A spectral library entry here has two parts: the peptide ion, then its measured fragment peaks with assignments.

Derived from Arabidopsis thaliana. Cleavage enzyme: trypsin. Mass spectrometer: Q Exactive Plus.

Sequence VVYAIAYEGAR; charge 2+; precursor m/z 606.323
[84.045,6] = imm. E-H2O
[84.081,5]
[86.097,62] = imm. L/I
[102.055,6] = imm. E
[110.071,7]
[120.081,8]
[129.102,9]
[130.086,4]
[136.075,69] = imm. Y
[143.117,8]
[147.113,6]
[157.133,5] = internal-AI-CO
[159.091,3]
[171.149,100] = a2
[173.128,9]
[175.118,16] = y1
[185.129,5] = internal-AI
[191.118,14]
[197.128,3]
[199.144,61] = b2
[201.123,4]
[207.112,18] = internal-YA-CO
[215.139,21]
[217.134,5]
[219.112,26]
[235.107,27] = internal-YA
[235.142,5] = internal-VY-CO
[243.133,16]
[245.129,3]
[246.156,3] = y2
[263.139,6] = internal-VY
[303.176,22] = y3
[310.175,4]
[312.156,7]
[317.186,5]
[330.164,7]
[334.175,12] = internal-VYA
[348.191,10] = internal-YAI
[362.207,25] = b3
[399.224,4]
[405.250,4] = a4
[432.221,8] = y4
[433.245,13] = b4
[447.259,5] = internal-VYAI
[447.750,29]
[478.266,17]
[567.323,10]
[595.282,38] = y5
[666.319,81] = y6
[681.355,3]
[753.393,5]
[767.374,7]
[768.376,13]
[779.403,60] = y7
[789.385,7]
[797.438,9]
[850.439,51] = y8
[894.493,33]
[967.486,3]
[968.496,11]
[969.482,4]
[1013.503,93] = y9
[1112.582,6]
[1113.560,3]
Assignment confidence: 99%

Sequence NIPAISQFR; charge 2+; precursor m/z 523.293
[73.085,5]
[84.044,12] = imm. Q-NH3
[84.081,26]
[86.097,88] = imm. L/I
[87.056,9] = a1
[88.040,7]
[97.515,4]
[101.071,5] = imm. Q
[102.055,9]
[110.071,21]
[115.086,5]
[120.081,45] = imm. F
[129.102,29]
[130.065,5]
[130.086,12]
[136.076,21]
[141.102,23] = internal-PA-CO
[143.118,5]
[147.113,21]
[153.102,9]
[155.118,12]
[157.096,4]
[159.091,6]
[166.060,5]
[169.097,32] = internal-PA
[171.112,4]
[173.128,28] = internal-IS-CO
[175.119,14] = y1
[181.096,6]
[183.112,16] = internal-IS-H2O
[187.143,4]
[200.139,100] = a2
[201.123,11] = internal-IS
[219.148,10]
[228.134,14] = b2
[229.117,7]
[233.129,6]
[235.119,13]
[245.095,9]
[247.142,5]
[267.110,5]
[267.147,4]
[294.181,5]
[301.058,4]
[310.175,5]
[360.191,4]
[392.164,6]
[393.163,6]
[409.728,36] = y7^2
[449.226,4]
[474.748,8]
[492.235,4]
[537.275,20] = y4
[637.321,5]
[650.360,33] = y5
[721.397,29] = y6
[773.440,4]
[800.403,4]
[801.412,5]
[811.428,7]
[818.450,100] = y7
[820.358,5]
[846.488,10]
[977.452,5]
Assignment confidence: 99%